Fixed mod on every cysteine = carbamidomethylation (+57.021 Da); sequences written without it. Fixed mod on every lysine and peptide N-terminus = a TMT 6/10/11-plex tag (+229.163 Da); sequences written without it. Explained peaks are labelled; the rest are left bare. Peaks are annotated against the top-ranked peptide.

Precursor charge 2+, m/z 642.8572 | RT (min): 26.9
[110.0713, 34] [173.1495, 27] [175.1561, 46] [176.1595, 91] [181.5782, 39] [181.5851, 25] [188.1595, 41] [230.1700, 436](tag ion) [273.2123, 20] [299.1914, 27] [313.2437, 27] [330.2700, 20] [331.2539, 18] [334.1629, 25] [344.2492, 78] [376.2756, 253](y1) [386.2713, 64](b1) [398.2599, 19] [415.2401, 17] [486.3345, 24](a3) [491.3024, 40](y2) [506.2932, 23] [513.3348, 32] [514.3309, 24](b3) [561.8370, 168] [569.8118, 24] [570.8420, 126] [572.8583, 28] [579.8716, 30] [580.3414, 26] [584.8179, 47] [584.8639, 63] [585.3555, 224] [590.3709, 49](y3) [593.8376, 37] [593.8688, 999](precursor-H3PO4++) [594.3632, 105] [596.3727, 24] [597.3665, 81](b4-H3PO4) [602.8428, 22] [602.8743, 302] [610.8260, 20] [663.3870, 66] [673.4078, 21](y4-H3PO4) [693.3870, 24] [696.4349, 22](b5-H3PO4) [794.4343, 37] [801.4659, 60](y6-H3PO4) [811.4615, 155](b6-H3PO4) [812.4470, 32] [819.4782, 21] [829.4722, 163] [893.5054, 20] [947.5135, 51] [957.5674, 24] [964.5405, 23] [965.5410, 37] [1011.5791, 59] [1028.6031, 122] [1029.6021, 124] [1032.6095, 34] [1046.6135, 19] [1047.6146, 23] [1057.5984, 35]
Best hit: RGAT(+79.97)VDK (99%)
Modified residues: phosphorylation on T4
Chemical formula: C46[13C]8H96N13[15N]2O18P
Explained intensity: 45%
Backbone bonds with an ion: 5 of 6
Protein: Pre-mRNA-processing-splicing factor 8, putative (PF3D7_0405400, Q8I1X5)

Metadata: The material is from Plasmodium falciparum 3D7. Sample conditions: strain: 3D7 DiCre PP7-HA:loxP; material: schizonts (saponin-lysed parasite pellet); medium: RPMI 1640 with Albumax II in human erythrocytes; extract: SMOAC phosphopeptide enrichment, basic reversed-phase fractionation; tmt channels: vehicle (DMSO) vs rapamycin-induced PP7 disruption, 5 each; fraction: fraction 4. Digested with trypsin. Instrument: Orbitrap Eclipse; fragmentation: HCD.